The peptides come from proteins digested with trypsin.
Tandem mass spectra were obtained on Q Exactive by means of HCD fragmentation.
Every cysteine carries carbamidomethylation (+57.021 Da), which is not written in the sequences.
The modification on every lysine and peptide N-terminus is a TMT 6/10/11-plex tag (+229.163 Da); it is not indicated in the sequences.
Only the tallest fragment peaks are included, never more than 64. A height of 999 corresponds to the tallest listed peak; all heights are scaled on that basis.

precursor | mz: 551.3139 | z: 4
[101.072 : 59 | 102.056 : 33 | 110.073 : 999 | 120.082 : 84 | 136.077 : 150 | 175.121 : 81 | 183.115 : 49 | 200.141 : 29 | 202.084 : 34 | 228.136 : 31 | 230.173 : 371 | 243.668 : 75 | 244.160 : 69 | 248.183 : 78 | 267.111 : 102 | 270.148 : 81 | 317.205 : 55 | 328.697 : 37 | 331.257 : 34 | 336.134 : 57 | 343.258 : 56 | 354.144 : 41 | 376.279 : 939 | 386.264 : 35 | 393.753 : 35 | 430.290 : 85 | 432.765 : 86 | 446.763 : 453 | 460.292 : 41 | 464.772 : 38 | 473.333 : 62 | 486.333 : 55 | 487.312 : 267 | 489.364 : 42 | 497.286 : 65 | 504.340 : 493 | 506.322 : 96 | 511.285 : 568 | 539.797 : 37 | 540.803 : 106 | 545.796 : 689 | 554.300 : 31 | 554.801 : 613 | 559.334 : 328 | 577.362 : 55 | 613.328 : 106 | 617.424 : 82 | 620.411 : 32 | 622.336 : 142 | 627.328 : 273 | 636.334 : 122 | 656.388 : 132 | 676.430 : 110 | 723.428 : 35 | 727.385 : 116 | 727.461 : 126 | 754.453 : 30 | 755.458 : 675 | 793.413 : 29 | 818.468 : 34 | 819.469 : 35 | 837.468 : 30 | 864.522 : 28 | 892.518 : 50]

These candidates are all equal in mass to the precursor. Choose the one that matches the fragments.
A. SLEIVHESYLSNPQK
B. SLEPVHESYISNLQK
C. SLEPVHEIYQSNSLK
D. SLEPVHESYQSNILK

(B)

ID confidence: almost certain, 99%
Annotation: 101.07 is imm. Q, 102.06 is imm. E, 110.07 is imm. H, 136.08 is imm. Y, 200.14 is int. NL-28, 202.08 is int. SN, 228.14 is int. NL, 230.17 is cleaved tag, 244.16 is y2-17^2, 267.11 is int. HE, 317.21 is b1, 336.13 is int. HES-18, 354.14 is int. HES, 376.28 is y1, 430.29 is b2, 446.76 is b6^2, 487.31 is y2-17, 504.34 is y2, 511.29 is b7^2, 545.80 is b8-18^2, 554.80 is b8^2, 559.33 is b3, 617.42 is y3, 627.33 is b9-18^2, 636.33 is b9^2, 656.39 is b4, 727.39 is b11-18^2, 727.46 is a5, 755.46 is b5, 793.41 is b12^2, 864.52 is a6, 892.52 is b6